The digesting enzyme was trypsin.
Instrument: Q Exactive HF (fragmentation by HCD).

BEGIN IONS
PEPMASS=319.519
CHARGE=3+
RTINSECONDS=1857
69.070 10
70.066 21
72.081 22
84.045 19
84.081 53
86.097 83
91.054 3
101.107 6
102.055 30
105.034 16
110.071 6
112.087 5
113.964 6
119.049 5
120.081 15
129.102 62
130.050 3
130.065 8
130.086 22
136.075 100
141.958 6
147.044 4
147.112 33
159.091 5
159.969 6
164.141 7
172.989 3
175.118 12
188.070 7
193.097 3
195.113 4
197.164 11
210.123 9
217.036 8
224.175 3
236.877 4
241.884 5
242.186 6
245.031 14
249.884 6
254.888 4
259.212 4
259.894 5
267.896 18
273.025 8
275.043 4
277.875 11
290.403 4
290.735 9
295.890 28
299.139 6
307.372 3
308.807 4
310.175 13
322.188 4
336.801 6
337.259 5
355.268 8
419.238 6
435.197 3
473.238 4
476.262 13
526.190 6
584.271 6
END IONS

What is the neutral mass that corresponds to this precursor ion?
By the relation M = (m/z − 1.00728) × 3, M is 955.535 Da.

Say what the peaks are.
147.112,y1
310.175,y2
473.238,y3
242.186,b2
355.268,b3
129.102,y1-H2O
130.086,y1-NH3
584.271,y4-H2O
224.175,b2-H2O
337.259,b3-H2O
101.107,a1
84.045,immonium E-H2O
84.081,immonium K-NH3
86.097,immonium L/I
102.055,immonium E
136.075,immonium Y

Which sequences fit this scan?
1) KLIEYYK - confident